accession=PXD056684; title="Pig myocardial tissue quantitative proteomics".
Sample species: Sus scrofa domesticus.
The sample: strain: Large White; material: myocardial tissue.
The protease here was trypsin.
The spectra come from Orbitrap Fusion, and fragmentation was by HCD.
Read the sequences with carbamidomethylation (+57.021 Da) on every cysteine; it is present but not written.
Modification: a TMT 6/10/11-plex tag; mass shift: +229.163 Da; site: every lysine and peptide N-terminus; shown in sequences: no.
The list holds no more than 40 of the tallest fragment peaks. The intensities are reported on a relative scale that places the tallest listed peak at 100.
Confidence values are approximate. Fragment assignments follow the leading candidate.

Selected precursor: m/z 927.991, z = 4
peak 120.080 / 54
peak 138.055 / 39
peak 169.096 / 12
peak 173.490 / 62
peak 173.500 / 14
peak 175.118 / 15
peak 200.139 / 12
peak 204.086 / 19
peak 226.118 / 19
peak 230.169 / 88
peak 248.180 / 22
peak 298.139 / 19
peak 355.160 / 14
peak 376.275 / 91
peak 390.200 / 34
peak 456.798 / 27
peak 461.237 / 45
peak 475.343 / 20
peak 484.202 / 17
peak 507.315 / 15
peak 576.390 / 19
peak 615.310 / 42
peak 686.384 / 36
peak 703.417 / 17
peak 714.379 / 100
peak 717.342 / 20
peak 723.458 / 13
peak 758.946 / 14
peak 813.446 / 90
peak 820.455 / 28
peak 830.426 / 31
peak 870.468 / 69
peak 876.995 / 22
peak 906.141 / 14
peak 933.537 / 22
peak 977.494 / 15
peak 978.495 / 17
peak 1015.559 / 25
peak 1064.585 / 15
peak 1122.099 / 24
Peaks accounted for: 376.275 y1 +K | 475.343 y2 +V | 576.390 y3 +T | 723.458 y4 +F | 820.455 y10^2 | 876.995 y11^2 +I | 933.537 y12^2 +I | 1064.585 y14^2 +FD | 1122.099 y15^2 +D | 390.200 b1 +C | 461.237 b2 +A | 615.310 b4 +PG | 714.379 b5 +V | 813.446 b6 +V | 870.468 b7 +G | 686.384 a5 | 169.096 internal AP | 226.118 internal APG | 298.139 internal PAE | 355.160 internal GPAE | 484.202 internal PAEAD | 120.080 imm. F | 230.169 intact tag
Proposed peptide: CAPGVVGPAEADIDFDIIKNDNDTFTVK, very high
Formula: C156[13C]12H265N36[15N]3O52S | Theoretical neutral mass: 3707.9325 Da | Intensity explained: 70% | Bond coverage: 15 of 27 | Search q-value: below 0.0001 | Neutral mass: 3707.935 Da | Order not fixed by the main ion series: P3-G4, P8-I13, F15-D16, K19-T24